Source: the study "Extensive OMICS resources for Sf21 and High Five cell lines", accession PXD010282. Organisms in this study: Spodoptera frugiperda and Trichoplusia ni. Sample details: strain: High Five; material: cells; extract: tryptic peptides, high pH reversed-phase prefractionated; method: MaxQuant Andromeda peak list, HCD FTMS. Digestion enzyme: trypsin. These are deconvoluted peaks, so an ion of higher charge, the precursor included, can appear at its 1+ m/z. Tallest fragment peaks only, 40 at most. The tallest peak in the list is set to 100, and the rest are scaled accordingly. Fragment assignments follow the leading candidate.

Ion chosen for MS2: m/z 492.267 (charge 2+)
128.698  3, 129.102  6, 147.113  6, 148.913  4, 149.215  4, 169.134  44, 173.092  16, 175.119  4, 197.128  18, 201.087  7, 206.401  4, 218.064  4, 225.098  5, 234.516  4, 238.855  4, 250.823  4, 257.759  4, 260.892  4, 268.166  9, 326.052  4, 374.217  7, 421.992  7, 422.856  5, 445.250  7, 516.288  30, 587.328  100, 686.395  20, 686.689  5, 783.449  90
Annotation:
* 175.119 = y1
* 374.217 = y4
* 445.250 = y5
* 516.288 = y6
* 587.328 = y7
* 686.395 = y8
* 783.449 = y9
* 201.087 = b2
* 173.092 = a2
* 169.134 = PV-CO internal
* 197.128 = PV internal
* 268.166 = PVA internal
Proposed peptide: AEPVAAAGAAR 0.99
Mods: none
Calculated mass: 982.5196 Da
Share of listed intensity explained: 82%
From protein: Regulator of MON1-CCZ1 complex (LOC113497857, A0A7E5VYK7)
Position in protein: 557-567
Taxon: Trichoplusia ni